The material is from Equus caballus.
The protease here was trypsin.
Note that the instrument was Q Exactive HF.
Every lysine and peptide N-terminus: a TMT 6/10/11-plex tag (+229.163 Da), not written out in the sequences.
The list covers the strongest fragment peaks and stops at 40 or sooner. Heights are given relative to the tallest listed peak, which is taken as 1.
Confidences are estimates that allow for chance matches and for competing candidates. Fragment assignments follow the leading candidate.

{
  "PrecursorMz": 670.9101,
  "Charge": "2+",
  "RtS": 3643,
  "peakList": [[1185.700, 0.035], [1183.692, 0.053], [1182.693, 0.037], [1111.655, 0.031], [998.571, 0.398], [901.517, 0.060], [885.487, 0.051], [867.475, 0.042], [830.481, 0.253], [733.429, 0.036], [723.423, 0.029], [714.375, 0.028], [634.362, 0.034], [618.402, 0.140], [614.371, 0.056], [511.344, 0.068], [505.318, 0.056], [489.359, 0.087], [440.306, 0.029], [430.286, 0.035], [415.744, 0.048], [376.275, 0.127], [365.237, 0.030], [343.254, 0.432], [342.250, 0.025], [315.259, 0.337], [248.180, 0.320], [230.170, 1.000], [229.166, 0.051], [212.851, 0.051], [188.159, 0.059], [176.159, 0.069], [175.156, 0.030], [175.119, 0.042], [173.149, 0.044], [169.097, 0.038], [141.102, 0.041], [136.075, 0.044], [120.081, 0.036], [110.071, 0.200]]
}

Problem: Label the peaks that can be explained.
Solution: y2 at 489.359, y3 at 618.402, y4 at 733.429, y5 at 830.481, y5++ at 415.744, y6 at 901.517, y7 at 998.571, b1 at 343.254, b2 at 440.306, b3 at 511.344, b5 at 723.423, a1 at 315.259, int(PA-CO) at 141.102, int(PA) at 169.097, int(PAPDEK) at 867.475, whole tag at 230.170

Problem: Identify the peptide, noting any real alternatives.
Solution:
#1 LPAPDEKI 99%

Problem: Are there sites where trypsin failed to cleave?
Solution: Cleavage did not occur after K7; the total is 1.

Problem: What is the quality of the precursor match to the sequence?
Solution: Calc. m/z 670.9131, error -4.5 ppm.

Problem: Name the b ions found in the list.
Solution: b1, b2, b3 and b5.

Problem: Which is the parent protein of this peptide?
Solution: Glycogen phosphorylase, muscle form (PYGM, P00489, Oryctolagus cuniculus), residues 835 to 842 (shared; other genes: 1).